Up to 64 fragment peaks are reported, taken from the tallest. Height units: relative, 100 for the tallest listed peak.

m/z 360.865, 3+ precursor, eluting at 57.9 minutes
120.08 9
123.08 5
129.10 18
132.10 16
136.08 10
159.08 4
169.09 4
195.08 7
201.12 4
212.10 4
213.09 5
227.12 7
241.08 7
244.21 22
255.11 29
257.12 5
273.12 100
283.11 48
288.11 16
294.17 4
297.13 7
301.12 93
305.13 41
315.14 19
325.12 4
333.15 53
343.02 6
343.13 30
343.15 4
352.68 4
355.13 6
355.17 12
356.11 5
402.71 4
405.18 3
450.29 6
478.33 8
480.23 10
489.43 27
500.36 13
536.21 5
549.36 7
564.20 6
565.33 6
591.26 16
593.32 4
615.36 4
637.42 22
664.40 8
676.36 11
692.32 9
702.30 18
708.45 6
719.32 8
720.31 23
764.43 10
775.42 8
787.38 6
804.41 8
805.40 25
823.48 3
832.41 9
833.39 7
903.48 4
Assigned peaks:
132.10	y1 +L
500.36	y4 +RIV
637.42	y5 +H
708.45	y6 +A
823.48	y7 +D
241.08	b2-NH3
355.13	b3-H2O
356.11	b3-NH3
564.20	b5-NH3
719.32	b6-H2O
720.31	b6-NH3
832.41	b7-H2O
833.39	b7-NH3
Suggested sequence: QEDAHRIVL (90%)
Modifications: none
Elemental formula: C46H77N15O15
Calculated mass: 1079.5724 Da
Explained intensity: 15%
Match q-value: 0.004
Neutral mass: 1079.573 Da

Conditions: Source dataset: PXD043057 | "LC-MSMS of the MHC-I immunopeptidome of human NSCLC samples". Species sampled: Homo sapiens. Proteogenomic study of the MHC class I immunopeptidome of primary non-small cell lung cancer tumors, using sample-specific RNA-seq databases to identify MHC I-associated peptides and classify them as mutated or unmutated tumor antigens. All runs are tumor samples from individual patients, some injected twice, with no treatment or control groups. Sample conditions: material: lung tumor tissue; clinical group: non-small cell lung carcinoma; extract: MHC class I immunoprecipitation (W6/32), eluted peptides. Enzyme: none (no digestion step). The experiment used orbitrap as its mass spectrometer.